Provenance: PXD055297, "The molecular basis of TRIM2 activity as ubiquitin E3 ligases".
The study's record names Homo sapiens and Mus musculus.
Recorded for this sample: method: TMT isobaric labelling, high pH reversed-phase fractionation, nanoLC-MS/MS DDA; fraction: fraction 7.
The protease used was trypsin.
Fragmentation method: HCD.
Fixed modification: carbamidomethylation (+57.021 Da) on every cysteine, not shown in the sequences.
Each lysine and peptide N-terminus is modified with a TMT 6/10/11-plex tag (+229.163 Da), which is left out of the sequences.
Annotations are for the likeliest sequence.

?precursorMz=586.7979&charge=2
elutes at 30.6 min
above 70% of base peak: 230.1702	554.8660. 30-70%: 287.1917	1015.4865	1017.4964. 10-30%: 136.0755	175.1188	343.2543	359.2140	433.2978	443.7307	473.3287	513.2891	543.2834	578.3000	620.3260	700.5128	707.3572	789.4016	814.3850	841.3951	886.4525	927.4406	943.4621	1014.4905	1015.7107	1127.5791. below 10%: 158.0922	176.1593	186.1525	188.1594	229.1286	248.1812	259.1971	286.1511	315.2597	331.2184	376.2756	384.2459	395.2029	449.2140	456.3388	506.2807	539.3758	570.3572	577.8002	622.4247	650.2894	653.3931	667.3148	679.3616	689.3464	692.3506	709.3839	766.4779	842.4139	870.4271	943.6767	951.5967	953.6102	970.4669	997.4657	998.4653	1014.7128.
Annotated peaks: 175.1188 [y1], 667.3148 [y6], 814.3850 [y7], 359.2140 [b1], 506.2807 [b2], 620.3260 [b3], 707.3572 [b4], 870.4271 [b5], 927.4406 [b6], 158.0922 [y1-NH3], 229.1286 [y2-NH3], 286.1511 [y3-NH3], 449.2140 [y4-NH3], 650.2894 [y6-NH3], 689.3464 [b4-H2O], 331.2184 [a1], 679.3616 [a4], 577.8002 [prec-H2O++], 136.0755 [Y immonium], 230.1702 [tag ion]
What it could be:
* EFNSYGAR (high)
Modifications: only the fixed ones
Monoisotopic mass: 1171.5825 Da
Error: -1.0 ppm
Intensity explained: 30%
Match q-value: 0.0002
Neutral mass: 1171.581 Da
Residues the ladder does not order: none